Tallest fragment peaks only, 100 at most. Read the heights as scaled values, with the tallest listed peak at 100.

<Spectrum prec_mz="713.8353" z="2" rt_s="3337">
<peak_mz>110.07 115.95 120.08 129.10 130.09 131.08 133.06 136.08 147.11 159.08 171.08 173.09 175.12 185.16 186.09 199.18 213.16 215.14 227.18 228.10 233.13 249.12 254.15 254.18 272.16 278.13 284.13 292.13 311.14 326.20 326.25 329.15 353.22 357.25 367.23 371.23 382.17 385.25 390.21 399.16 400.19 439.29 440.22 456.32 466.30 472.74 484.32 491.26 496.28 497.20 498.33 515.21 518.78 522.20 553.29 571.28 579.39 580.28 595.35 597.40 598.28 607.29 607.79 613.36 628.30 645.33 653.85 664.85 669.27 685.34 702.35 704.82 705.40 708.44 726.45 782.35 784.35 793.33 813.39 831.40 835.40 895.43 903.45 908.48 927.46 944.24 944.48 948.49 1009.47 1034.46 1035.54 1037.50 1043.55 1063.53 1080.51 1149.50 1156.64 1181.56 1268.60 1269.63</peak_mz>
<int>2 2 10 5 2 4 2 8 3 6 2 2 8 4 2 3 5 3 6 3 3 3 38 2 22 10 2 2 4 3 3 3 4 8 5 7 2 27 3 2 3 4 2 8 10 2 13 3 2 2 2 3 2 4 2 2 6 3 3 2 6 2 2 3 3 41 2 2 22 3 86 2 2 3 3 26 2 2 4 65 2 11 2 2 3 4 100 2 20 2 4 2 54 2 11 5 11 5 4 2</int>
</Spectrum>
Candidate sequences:
#1 ASSTANLIFEDCR [0.99]
Mods: none
Formula: C59H95N17O22S
Precursor error: +0.2 ppm
Intensity explained: 18%
Bond coverage: 10 of 12
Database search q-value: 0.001
Order not fixed by the main ion series: A1-S2, E10-D11
Assignments: 175.12 [y1], 278.13 [y2], 522.20 [y4], 669.27 [y5], 782.35 [y6], 895.43 [y7], 1009.47 [y8], 1080.51 [y9], 1181.56 [y10], 1268.60 [y11], 159.08 [b2], 228.10 [b3-H2O], 329.15 [b4-H2O], 400.19 [b5-H2O], 515.21 [b6-NH3], 628.30 [b7-NH3], 131.08 [a2], 120.08 [F immonium]

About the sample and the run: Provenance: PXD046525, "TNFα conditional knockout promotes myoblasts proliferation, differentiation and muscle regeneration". Material from Mus musculus was analysed. The sample: material: primary myoblasts; genotype: floxed control (Tnf flox); time: 2 days differentiation; extract: cytoplasmic protein fraction. The enzyme used for digestion was trypsin. Acquired on Orbitrap Exploris 480 with HCD.